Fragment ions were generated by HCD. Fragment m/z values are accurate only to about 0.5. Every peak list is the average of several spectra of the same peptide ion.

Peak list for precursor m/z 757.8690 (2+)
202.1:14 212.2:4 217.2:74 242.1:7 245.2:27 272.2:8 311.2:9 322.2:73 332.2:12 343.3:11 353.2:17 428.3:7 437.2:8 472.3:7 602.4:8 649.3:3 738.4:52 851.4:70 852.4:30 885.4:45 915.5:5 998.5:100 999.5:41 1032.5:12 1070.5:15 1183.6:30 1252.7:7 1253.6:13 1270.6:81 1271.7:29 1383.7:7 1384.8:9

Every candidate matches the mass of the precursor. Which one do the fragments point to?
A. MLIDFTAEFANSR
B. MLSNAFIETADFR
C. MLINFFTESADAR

(B)
The counts of b and y ions that match are 4 for A, 10 for B and 4 for C.

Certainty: high
Interpreted peaks: 217.2 (a2) | 245.2 (b2) | 322.2 (y2) | 332.2 (b3) | 428.3 (b4-H2O) | 437.2 (y3) | 738.4 (y6) | 851.4 (y7) | 852.4 (y7 isotope) | 998.5 (y8) | 999.5 (y8 isotope) | 1183.6 (y10) | 1252.7 (y11-H2O) | 1253.6 (y11-NH3) | 1270.6 (y11) | 1271.7 (y11 isotope) | 1383.7 (y12)